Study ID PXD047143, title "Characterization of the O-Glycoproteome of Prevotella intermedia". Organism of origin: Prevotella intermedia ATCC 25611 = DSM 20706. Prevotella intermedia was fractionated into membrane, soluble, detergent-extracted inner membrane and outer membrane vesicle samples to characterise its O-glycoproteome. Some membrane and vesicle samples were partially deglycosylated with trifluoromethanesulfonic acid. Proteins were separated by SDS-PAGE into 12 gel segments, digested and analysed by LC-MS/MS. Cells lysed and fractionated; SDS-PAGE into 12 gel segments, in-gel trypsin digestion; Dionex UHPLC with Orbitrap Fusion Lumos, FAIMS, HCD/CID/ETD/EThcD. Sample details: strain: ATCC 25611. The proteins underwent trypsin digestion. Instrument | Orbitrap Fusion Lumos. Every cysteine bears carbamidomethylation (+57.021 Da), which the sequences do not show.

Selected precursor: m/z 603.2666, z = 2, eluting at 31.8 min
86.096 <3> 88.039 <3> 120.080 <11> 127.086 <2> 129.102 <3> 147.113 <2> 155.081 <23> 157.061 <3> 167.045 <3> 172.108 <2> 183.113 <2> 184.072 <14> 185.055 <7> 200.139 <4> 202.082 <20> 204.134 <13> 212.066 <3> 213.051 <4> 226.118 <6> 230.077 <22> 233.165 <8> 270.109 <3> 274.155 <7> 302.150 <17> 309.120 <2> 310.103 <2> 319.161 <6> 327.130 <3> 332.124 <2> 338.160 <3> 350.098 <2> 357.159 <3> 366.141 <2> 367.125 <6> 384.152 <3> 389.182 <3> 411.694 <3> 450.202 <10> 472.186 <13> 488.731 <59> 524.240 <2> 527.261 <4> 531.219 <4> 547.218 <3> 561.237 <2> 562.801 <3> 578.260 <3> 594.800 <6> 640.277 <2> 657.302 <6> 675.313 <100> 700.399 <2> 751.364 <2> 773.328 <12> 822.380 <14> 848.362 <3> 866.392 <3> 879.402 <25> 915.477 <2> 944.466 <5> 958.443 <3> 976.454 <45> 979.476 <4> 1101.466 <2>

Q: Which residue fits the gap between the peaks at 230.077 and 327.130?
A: Spacing 97.053 -> proline (P), residue mass 97.053.

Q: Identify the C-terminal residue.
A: The residue is lysine (K).

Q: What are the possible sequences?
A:
1. NDPGFPQMDGK: almost certain

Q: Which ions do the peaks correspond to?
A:
88.04  immonium D
120.08  immonium F
127.09  int(PG-28)
129.10  y1-18
147.11  y1
155.08  int(PG)
202.08  a2
204.13  y2
212.07  b2-18
213.05  b2-17
226.12  int(PQ)
230.08  b2
270.11  int(DPG)
302.15  int(PGF)
309.12  b3-18
310.10  b3-17
319.16  y3
327.13  b3
338.16  y6^2
357.16  int(PQM)
366.14  b4-18
367.13  b4-17
384.15  b4
411.69  y7^2
450.20  y4
472.19  int(PQMD)
488.73  y9^2
527.26  int(PGFPQ)
531.22  b5
561.24  y5-17
578.26  y5
657.30  y6-18
675.31  y6
822.38  y7
879.40  y8
958.44  y9-18
976.45  y9
Probable second peptide in the scan: QVLDNLTM[Oxidation]EK (2+), giving y4 524.24, y6 751.36, y7 866.39, y8 979.48